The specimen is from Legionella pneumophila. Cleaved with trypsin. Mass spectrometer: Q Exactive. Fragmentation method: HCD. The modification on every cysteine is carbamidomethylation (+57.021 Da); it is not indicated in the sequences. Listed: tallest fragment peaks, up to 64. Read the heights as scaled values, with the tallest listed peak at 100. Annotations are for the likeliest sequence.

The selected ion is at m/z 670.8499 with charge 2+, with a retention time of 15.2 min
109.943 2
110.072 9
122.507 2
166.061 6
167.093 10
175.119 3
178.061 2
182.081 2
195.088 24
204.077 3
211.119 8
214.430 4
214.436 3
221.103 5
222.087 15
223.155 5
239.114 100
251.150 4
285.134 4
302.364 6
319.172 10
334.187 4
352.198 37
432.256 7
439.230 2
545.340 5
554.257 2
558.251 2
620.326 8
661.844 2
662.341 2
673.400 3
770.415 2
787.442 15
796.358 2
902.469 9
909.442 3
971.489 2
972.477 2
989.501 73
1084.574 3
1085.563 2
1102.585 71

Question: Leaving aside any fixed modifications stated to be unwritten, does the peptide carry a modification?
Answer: Negative.

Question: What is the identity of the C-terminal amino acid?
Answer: Arginine [R].

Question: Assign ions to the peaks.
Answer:
- Imm-H, 110.07
- y1, 175.12
- a2, 211.12
- b2-H2O, 221.10
- int HI-CO, 223.16
- b2, 239.11
- int HI, 251.15
- y3, 319.17
- b3-H2O, 334.19
- b3, 352.20
- y4, 432.26
- b4, 439.23
- y5, 545.34
- b5, 554.26
- y11²⁺, 620.33
- precursor-H2O²⁺, 661.84
- precursor-NH3²⁺, 662.34
- y6, 673.40
- y7-NH3, 770.42
- y7, 787.44
- b7, 796.36
- y8, 902.47
- b8, 909.44
- y9-H2O, 971.49
- y9-NH3, 972.48
- y9, 989.50
- y10-H2O, 1084.57
- y10-NH3, 1085.56
- y10, 1102.59

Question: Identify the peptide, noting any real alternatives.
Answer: THISDNQIIGSR, 99%

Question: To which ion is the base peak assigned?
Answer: Assignment for m/z 239.114: b2, i.e. the first 2 residues (TH), charge 1+.